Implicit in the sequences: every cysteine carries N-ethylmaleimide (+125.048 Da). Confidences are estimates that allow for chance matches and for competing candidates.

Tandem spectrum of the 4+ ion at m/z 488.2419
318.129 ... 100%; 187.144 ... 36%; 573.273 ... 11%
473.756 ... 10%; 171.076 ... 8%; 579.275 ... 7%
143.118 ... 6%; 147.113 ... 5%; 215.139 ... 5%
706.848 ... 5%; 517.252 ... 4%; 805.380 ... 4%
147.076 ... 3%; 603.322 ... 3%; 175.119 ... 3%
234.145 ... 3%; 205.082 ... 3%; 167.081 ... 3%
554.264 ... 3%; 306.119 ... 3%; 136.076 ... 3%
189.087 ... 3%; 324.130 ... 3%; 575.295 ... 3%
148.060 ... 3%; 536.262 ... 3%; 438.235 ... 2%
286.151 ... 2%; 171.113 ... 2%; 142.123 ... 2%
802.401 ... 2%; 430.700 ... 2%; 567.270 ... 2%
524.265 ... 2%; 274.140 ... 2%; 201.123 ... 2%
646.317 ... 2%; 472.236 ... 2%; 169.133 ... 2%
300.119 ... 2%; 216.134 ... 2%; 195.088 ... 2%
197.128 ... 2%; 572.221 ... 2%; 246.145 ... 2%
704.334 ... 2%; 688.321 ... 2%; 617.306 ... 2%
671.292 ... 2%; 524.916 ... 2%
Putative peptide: TIEGHHEVK[GG]TEHGFSK, almost certain
Modified residues: a diglycine remnant of ubiquitin on K9
Elemental formula: C84H128N26O28
Theoretical neutral mass: 1948.9391 Da
Precursor error: -0.3 ppm
Share of listed intensity explained: 31%
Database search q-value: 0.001
Source protein: Stress-induced protein 1 (sip-1, Q20363)
Organism: Caenorhabditis elegans
Measured neutral mass: 1948.938 Da
Peptide ends: one end was not made by the enzyme
Explained peaks:
m/z 187.144: a2
m/z 579.275: y14+++
m/z 147.113: y1
m/z 215.139: b2
m/z 706.848: y11++
m/z 517.252: y12+++
m/z 805.380: y7
m/z 234.145: y2
m/z 306.119: internal-EGH-H2O
m/z 324.130: internal-EGH
m/z 575.295: y5
m/z 536.262: y13+++
m/z 438.235: y4
m/z 524.265: y8++
m/z 216.134: y2-H2O
m/z 197.128: b2-H2O
m/z 704.334: y6

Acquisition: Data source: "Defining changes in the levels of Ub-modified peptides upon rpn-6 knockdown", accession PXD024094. The biological source of the sample is Caenorhabditis elegans. Conditions of this sample: material: whole worms; genotype: wild type; time: day 5 of adulthood; extract: diGly (K-ε-GG) peptide enrichment; treatment: vector RNAi (control). The sample was digested using trypsin. The instrument was Q Exactive HF, and the fragmentation method was HCD.